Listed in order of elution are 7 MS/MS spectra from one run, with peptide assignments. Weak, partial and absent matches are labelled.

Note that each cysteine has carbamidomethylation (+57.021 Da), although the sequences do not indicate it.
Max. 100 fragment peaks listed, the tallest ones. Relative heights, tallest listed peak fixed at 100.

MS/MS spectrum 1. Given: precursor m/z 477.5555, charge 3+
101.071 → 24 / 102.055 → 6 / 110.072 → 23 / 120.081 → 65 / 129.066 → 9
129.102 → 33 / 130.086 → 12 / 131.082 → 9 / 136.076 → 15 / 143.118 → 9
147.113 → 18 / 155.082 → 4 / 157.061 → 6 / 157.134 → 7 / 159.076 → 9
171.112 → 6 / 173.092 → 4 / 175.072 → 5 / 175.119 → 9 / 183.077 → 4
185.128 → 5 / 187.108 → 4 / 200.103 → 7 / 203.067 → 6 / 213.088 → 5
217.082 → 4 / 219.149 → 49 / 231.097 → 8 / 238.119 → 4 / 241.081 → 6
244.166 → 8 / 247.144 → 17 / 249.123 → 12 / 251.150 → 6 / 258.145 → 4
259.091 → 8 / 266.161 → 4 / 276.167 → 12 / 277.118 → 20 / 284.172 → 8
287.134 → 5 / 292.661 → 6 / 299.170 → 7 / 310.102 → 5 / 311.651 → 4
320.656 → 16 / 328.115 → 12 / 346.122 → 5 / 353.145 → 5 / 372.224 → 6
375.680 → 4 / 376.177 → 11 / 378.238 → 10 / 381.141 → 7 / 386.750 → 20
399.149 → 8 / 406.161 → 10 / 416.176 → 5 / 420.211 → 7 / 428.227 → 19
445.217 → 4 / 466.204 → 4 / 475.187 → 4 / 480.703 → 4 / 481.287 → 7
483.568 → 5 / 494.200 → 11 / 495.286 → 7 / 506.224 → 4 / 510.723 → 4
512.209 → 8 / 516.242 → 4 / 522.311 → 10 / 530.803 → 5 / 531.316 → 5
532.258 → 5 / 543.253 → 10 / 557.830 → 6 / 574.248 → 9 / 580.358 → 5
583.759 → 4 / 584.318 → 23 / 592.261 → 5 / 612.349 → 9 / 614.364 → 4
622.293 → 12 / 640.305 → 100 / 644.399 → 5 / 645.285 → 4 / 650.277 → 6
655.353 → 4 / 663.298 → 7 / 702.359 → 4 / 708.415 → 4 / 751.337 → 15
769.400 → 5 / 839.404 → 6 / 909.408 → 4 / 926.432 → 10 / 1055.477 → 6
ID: VFEESAQPDGSHK
Est. probability: 99%
Next best: none close
Formula: C61H91N17O23
Matched intensity: 63%
Fragment matches:
640.31 → y6
120.08 → Imm-F
219.15 → a2
129.10 → y1-H2O
101.07 → Imm-Q
110.07 → Imm-H
277.12 → int FE
428.23 → y4
147.11 → y1
247.14 → b2
320.66 → y6^2+
751.34 → y7-NH3
622.29 → y6-H2O
130.09 → y1-NH3
328.12 → int EES-H2O
249.12 → int FE-CO
494.20 → int PDGSH
543.25 → y5
926.43 → y9
406.16 → int FEE
131.08 → int SA-CO
574.25 → b5-H2O
159.08 → int SA
259.09 → int EE
231.10 → int EE-CO
284.17 → y2
663.30 → b6
200.10 → int AQ
102.06 → Imm-E
1055.48 → y10
839.40 → y8
241.08 → int EE-H2O
213.09 → int PD
287.13 → int SAQ
346.12 → int EES
592.26 → b5
416.18 → int ESAQ
311.65 → y6-H2O^2+
583.76 → y11-H2O^2+
645.29 → b6-H2O
217.08 → int ES
375.68 → y7-H2O^2+
266.16 → y2-H2O
909.41 → y9-NH3

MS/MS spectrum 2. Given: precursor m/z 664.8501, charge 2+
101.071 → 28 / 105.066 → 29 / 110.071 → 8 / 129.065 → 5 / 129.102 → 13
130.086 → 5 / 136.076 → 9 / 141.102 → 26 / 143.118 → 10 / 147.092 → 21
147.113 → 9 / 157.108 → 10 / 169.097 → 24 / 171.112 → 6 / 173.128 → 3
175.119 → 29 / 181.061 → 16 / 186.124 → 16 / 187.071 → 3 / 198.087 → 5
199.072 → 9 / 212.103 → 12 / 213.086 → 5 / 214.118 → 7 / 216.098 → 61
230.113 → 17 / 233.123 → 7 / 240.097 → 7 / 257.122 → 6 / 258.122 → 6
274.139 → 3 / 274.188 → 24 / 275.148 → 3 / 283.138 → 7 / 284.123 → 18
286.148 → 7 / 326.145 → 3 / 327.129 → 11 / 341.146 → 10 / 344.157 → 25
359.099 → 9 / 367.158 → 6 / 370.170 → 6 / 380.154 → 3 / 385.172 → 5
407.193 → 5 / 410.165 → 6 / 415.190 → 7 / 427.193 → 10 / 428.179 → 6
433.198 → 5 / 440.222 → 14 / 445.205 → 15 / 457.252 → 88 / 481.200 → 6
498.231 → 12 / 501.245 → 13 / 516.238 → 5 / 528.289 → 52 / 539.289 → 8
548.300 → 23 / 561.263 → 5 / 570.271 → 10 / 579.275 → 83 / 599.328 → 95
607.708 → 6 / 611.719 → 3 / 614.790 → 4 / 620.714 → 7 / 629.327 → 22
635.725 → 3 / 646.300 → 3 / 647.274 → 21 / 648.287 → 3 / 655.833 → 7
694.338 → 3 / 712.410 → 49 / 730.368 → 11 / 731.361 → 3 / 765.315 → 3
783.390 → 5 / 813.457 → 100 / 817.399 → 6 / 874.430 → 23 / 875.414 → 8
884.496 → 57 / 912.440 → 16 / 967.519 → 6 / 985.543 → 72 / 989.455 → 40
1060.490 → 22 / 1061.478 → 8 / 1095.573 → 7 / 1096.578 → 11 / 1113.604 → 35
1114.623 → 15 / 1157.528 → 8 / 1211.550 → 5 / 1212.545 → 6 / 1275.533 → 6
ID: SQQTATIAAPGQR
Est. probability: 99%
Next best: none close
Formula: C54H93N19O20
Matched intensity: 58%
Fragment matches:
813.46 → y8
599.33 → y6
457.25 → y4
985.54 → y10
216.10 → b2
884.50 → y9
528.29 → y5
712.41 → y7
1113.60 → y11
175.12 → y1
101.07 → Imm-Q
141.10 → int AP-CO
344.16 → b3
169.10 → int AP
548.30 → y11-H2O^2+
230.11 → int QT
445.21 → b4
440.22 → y4-NH3
212.10 → int QT-H2O
498.23 → b5-H2O
1096.58 → y11-NH3
327.13 → b3-NH3
730.37 → b7
427.19 → b4-H2O
157.11 → y1-H2O
199.07 → b2-NH3
283.14 → int PGQ
286.15 → y2-NH3
428.18 → b4-NH3
257.12 → int QQ
516.24 → b5
198.09 → b2-H2O
326.15 → b3-H2O
274.14 → int TAT

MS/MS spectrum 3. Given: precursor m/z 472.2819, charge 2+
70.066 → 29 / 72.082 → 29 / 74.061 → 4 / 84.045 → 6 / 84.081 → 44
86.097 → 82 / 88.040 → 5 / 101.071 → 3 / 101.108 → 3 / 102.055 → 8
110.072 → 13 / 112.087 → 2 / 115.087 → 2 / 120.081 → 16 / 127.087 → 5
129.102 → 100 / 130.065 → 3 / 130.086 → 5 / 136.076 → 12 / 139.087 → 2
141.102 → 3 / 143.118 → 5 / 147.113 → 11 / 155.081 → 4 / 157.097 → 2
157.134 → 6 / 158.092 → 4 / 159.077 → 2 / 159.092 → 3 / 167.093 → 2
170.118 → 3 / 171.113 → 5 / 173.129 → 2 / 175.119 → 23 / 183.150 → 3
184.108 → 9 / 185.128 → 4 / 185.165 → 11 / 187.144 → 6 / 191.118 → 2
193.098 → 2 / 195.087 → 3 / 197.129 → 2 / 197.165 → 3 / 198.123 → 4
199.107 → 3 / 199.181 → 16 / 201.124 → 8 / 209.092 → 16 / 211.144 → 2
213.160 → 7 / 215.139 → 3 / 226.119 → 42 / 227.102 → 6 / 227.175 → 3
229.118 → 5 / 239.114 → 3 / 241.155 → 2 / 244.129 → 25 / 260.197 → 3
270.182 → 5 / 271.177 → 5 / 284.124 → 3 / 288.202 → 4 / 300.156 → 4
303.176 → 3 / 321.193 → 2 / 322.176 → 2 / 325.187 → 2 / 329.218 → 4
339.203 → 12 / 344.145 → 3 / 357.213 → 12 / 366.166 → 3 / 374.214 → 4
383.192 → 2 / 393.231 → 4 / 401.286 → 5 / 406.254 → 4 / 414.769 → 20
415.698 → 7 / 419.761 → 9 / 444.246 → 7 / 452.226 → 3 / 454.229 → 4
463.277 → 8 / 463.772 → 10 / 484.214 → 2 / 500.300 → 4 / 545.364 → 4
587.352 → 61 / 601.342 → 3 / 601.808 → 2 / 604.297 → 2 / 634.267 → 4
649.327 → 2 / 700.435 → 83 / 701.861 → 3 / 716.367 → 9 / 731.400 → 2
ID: DKLDALIR
Est. probability: 80%
Next best: none close
Fragment matches:
700.44 → y6
86.10 → Imm-L/I
587.35 → y5
84.08 → Imm-K-NH3
226.12 → b2-H2O
244.13 → b2
175.12 → y1
414.77 → y7^2+
199.18 → int LI-CO
339.20 → b3-H2O
357.21 → b3
463.77 → parent-NH3^2+
201.12 → int LD-CO
463.28 → parent-H2O^2+
227.10 → b2-NH3
157.13 → int AL-CO
229.12 → int LD
88.04 → a1
401.29 → y3
271.18 → y2-NH3
329.22 → a3
185.13 → int AL
300.16 → int LDA
288.20 → y2
406.25 → y7-NH3^2+
454.23 → b4-H2O
158.09 → y1-NH3
227.18 → int LI
101.11 → Imm-K
112.09 → Imm-R-NH3

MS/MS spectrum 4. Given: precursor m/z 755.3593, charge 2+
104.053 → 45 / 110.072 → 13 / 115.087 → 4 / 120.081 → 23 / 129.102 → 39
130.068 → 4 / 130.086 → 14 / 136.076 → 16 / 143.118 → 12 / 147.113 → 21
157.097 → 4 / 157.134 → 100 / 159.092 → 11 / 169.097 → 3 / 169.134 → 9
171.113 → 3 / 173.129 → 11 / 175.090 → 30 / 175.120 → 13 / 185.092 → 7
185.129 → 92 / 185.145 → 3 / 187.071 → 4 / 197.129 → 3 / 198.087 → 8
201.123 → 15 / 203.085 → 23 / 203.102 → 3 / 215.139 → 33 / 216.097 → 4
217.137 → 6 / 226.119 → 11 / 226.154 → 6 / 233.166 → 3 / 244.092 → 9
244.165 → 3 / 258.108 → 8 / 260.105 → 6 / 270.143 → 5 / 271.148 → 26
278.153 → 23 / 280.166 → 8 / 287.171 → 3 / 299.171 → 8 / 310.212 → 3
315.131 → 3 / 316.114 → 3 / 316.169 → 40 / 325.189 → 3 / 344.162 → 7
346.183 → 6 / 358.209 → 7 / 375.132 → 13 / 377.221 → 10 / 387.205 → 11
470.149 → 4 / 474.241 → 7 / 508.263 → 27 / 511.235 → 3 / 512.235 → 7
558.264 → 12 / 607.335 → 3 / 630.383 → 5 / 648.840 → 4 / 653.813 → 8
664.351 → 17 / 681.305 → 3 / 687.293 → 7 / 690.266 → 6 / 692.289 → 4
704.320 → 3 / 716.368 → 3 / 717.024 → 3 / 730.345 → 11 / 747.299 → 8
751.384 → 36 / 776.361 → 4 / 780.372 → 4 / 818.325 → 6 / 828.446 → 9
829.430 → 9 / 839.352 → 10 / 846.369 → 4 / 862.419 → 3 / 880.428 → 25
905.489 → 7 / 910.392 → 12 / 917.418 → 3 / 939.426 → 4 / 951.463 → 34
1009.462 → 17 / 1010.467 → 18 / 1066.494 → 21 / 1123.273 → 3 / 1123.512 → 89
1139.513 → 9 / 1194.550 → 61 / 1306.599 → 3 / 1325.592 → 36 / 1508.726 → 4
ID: AIMAGDAESGVMVMK
Est. probability: 99%
Next best: none close
Formula: C62H108N16O21S3
Matched intensity: 61%
Fragment matches:
157.13 → a2
185.13 → b2
1123.51 → y11
1194.55 → y12
104.05 → Imm-M
316.17 → b3
129.10 → y1-H2O
1325.59 → y13
751.38 → y7
951.46 → y9
175.09 → int MA-CO
508.26 → y4
880.43 → y8
203.09 → int MA
278.15 → y2
1066.49 → y10
147.11 → y1
664.35 → y6
130.09 → y1-NH3
375.13 → int MAGD
387.21 → b4
377.22 → y3
244.09 → int AGD
260.11 → int MAG
846.37 → b9
187.07 → int DA
157.10 → int GV
607.34 → y5
316.11 → int DAE
315.13 → int AGDA
862.42 → y8-H2O
Probably co-isolated: TTPSIVAFTDDGER/2 at m/z 754.86, with y1 175.12, b2 203.10, y6 692.29, y7 839.35, y8 910.39, y9 1009.46

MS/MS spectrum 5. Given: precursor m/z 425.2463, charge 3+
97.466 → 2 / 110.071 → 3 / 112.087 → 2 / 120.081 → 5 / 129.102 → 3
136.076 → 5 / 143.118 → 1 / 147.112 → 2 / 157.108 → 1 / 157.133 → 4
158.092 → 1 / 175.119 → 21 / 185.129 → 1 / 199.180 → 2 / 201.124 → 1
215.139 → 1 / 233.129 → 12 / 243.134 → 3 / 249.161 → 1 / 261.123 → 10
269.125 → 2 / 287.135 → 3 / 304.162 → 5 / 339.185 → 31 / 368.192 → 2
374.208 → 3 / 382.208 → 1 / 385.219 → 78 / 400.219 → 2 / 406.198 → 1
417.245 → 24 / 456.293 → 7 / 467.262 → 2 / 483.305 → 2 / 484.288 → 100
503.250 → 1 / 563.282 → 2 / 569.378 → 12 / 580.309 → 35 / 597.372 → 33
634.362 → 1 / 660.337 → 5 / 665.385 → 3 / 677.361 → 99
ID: RLDVLPYLER
Est. probability: 99%
Next best: none close
Formula: C58H96N16O16
Matched intensity: 94%
Fragment matches:
484.29 → b4
677.36 → y5
385.22 → b3
580.31 → y4
597.37 → b5
339.19 → y5^2+
417.25 → y3
175.12 → y1
569.38 → a5
233.13 → int PY-CO
261.12 → int PY
456.29 → a4
304.16 → y2
136.08 → Imm-Y
660.34 → y5-NH3
374.21 → int LPY
287.14 → y2-NH3
243.13 → int LE
400.22 → y3-NH3
563.28 → y4-NH3
112.09 → Imm-R-NH3
467.26 → b4-NH3
368.19 → b3-NH3
215.14 → int LE-CO
406.20 → int YLE
158.09 → y1-NH3
503.25 → int PYLE
157.11 → y1-H2O

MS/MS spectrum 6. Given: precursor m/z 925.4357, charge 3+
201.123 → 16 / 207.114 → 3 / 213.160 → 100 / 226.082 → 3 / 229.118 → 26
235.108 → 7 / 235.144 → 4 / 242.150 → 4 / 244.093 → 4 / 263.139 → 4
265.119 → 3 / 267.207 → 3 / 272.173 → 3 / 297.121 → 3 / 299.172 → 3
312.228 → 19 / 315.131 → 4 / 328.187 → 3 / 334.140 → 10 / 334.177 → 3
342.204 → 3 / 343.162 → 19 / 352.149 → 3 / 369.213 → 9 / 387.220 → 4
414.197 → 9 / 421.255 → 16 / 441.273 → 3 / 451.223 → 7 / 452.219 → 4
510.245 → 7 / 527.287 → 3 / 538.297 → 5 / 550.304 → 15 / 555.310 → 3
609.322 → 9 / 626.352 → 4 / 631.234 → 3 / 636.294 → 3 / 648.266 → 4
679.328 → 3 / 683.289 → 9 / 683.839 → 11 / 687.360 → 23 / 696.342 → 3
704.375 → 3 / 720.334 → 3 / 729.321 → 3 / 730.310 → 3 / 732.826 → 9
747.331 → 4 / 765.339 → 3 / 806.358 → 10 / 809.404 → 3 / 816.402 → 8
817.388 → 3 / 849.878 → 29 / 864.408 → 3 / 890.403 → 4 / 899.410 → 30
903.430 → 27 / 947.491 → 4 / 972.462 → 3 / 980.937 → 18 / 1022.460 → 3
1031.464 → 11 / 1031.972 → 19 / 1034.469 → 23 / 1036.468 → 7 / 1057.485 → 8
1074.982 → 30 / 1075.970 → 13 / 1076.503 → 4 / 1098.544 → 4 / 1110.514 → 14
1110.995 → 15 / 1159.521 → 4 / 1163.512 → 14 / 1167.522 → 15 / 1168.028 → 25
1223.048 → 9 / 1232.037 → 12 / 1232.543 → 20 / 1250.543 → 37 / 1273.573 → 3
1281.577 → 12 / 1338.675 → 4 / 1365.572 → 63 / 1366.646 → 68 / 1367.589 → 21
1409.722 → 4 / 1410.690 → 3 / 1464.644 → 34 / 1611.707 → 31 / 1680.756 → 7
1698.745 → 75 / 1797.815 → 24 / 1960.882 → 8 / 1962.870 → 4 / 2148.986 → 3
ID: LVVENASTYVSFVDSEMSEHEFVR
Est. probability: 99%
Next best: none close
Formula: C122H184N30O42S
Matched intensity: 78%
Fragment matches:
213.16 → b2
1698.75 → y14
1365.57 → y11
1250.54 → y10
1464.64 → y12
1611.71 → y13
899.41 → y15^2+
1074.98 → y18^2+
849.88 → y14^2+
903.43 → y7
229.12 → int VE
1168.03 → y20^2+ 13C
1797.82 → y15
687.36 → y5
1034.47 → y8
1232.54 → y10-H2O
1031.97 → y17^2+ 13C
312.23 → b3
343.16 → int VEN
980.94 → y16^2+
201.12 → int VE-CO
421.26 → y3
1167.52 → y20^2+
550.30 → y4
1110.51 → y19^2+
1163.51 → y9
1281.58 → y22^2+
1232.04 → y21^2+
1031.46 → y17^2+
334.14 → int STY-H2O
806.36 → y13^2+
1223.05 → y21-H2O^2+
414.20 → int VENA
609.32 → b6-NH3
732.83 → y12^2+
683.29 → y11^2+
1960.88 → y16
816.40 → y6
1680.76 → y14-H2O
235.11 → int SF
538.30 → b5-NH3
244.09 → int EN
626.35 → b6
452.22 → y7^2+
315.13 → int ENA
263.14 → int YV
1409.72 → b13
890.40 → y15-H2O^2+
235.14 → int YV-CO
226.08 → int EN-H2O
265.12 → int TY
207.11 → int SF-CO
328.19 → int VVE
352.15 → int STY
441.27 → b4
2148.99 → y18
334.18 → int VSF
297.12 → int ENA-H2O
555.31 → b5
1022.46 → y17-H2O^2+

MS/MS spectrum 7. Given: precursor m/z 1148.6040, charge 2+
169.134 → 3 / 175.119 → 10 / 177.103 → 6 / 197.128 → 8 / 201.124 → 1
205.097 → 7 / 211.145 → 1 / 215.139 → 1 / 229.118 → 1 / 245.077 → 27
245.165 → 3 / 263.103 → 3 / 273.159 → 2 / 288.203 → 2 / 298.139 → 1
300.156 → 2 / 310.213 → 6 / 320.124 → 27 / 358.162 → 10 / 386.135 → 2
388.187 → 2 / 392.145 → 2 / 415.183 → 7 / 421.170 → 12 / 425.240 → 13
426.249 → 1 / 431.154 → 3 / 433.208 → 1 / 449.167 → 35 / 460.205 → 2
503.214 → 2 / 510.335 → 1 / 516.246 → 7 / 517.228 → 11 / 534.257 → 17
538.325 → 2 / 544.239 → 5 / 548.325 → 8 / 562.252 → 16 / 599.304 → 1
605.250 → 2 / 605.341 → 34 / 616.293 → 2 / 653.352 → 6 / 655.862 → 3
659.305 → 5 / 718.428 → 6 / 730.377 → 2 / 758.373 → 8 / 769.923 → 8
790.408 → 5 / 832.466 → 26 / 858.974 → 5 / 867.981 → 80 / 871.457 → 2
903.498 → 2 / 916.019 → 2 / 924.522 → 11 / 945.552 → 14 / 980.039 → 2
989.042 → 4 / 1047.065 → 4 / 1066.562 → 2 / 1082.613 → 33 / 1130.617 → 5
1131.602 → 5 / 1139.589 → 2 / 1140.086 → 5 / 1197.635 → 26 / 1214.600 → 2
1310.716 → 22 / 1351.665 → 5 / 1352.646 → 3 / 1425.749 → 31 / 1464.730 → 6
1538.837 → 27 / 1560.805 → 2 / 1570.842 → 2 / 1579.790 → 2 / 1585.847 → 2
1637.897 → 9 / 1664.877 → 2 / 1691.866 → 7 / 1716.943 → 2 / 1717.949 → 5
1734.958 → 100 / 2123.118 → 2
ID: GFDELPVLDIDHINIGPYIR
Est. probability: 99%
Next best: none close
Formula: C106H162N26O31
Matched intensity: 89%
Fragment matches:
1734.96 → y15
867.98 → y15^2+
449.17 → b4
605.34 → y5
1082.61 → y9
1425.75 → y12
320.12 → b3
1538.84 → y13
245.08 → int DE
1197.64 → y10
832.47 → y7
1310.72 → y11
534.26 → a5
562.25 → b5
945.55 → y8
425.24 → int PVLD
421.17 → a4
924.52 → y16^2+
175.12 → y1
358.16 → int DEL
1637.90 → y14
769.92 → y13^2+
548.33 → y4
758.37 → b7
197.13 → int PV
205.10 → b2
1691.87 → b15
718.43 → y6
177.10 → a2
310.21 → int LPV
653.35 → int PVLDID
1464.73 → b13
544.24 → b5-H2O
659.31 → b6
1351.67 → b12
1140.09 → parent-NH3^2+
858.97 → y15-H2O^2+
989.04 → y17^2+
263.10 → int FD
655.86 → y11^2+
169.13 → int PV-CO
431.15 → b4-H2O
730.38 → a7
1139.59 → parent-H2O^2+
538.33 → int PVLDI
288.20 → y2
980.04 → y17-H2O^2+
1716.94 → y15-H2O
871.46 → b8
916.02 → y16-NH3^2+
1214.60 → b11
392.15 → int FDE
201.12 → int LD-CO
211.15 → int LP
229.12 → int LD

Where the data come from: Material from Methylocystis hydrogenophila was analysed. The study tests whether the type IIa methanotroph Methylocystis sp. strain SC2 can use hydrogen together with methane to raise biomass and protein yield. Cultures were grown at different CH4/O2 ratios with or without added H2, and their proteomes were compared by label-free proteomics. Proteolysis was carried out with trypsin. The mass spectrometer used for acquisition was Q Exactive.